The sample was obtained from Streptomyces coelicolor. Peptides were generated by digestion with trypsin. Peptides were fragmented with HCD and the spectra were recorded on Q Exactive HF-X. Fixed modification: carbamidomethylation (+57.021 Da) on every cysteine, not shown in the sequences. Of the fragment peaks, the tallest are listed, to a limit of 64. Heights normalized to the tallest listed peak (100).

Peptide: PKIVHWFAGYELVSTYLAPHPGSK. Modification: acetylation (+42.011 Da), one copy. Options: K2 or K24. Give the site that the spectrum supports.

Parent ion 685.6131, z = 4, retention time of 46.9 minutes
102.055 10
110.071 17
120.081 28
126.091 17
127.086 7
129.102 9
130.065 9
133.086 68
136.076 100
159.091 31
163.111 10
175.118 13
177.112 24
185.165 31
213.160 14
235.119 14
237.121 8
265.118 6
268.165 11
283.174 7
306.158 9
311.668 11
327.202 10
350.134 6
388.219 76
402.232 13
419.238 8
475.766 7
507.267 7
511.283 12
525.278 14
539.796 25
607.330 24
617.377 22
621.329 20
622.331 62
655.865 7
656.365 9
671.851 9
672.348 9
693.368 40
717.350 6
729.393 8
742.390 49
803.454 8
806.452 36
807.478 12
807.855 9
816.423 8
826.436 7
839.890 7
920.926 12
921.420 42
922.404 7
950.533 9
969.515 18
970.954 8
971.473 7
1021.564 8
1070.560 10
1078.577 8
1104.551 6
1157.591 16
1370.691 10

When tested against y4 at 388.219, y6 at 622.331 and b12(2+) at 742.390, the placement at K2 holds and the placement at K24 does not. The answer is K2, corresponding to PK[Acetyl]IVHWFAGYELVSTYLAPHPGSK.

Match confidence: very strong, 99%
Interpreted peaks: 102.06 E immonium, 110.07 H immonium, 120.08 F immonium, 126.09 K(ac)-NH3 immonium, 129.10 y1-H2O, 136.08 Y immonium, 159.09 W immonium, 185.17 int IV-CO, 213.16 int IV, 235.12 int PH, 237.12 int TY-CO, 265.12 int TY, 268.17 b2, 306.16 int APH, 311.67 y6(2+), 350.13 int GYE, 388.22 y4, 402.23 b6(2+), 419.24 int LAPH, 475.77 b7(2+), 507.27 y5-H2O, 511.28 b8(2+), 525.28 y5, 539.80 b9(2+), 617.38 b5, 621.33 b10(2+), 622.33 y6, 693.37 y7, 742.39 b12(2+), 803.45 b6, 806.45 y8, 826.44 b14-H2O(2+), 950.53 b7, 969.52 y9, 1021.56 b8, 1070.56 y10, 1078.58 b9, 1157.59 y11, 1370.69 b11